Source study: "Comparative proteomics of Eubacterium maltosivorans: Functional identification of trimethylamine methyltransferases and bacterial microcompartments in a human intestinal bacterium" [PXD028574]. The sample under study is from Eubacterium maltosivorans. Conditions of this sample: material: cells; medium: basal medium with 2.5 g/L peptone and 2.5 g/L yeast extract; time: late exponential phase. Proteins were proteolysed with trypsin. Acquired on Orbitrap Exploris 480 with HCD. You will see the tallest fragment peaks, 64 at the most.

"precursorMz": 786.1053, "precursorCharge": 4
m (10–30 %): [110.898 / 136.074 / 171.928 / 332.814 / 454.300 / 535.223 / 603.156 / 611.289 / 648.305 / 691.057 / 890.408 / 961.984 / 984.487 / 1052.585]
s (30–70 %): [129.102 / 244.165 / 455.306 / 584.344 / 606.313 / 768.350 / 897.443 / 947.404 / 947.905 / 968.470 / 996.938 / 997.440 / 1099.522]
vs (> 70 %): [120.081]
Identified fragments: 897.443 -> y8+; 968.470 -> y9+ +A; 1099.522 -> y10+ +M; 768.350 -> y14++; 947.404 -> y17++ +DNE; 996.938 -> y18++ +V; 535.223 -> b5+; 648.305 -> b6+ +I; 984.487 -> b10-H2O+; 120.081 -> imm F; 136.074 -> imm Y; 947.905 -> y17++ 13C; 997.440 -> y18++ 13C
Putative IDs:
- FEGNSIPVSAFVDNEDGTYMAGSSAYEKR: very likely
Calculated monoisotopic mass: 3140.4033 Da; Precursor error: -3.6 ppm; Matched intensity: 56%; Taxon: Eubacterium maltosivorans; Measured neutral mass: 3140.392 Da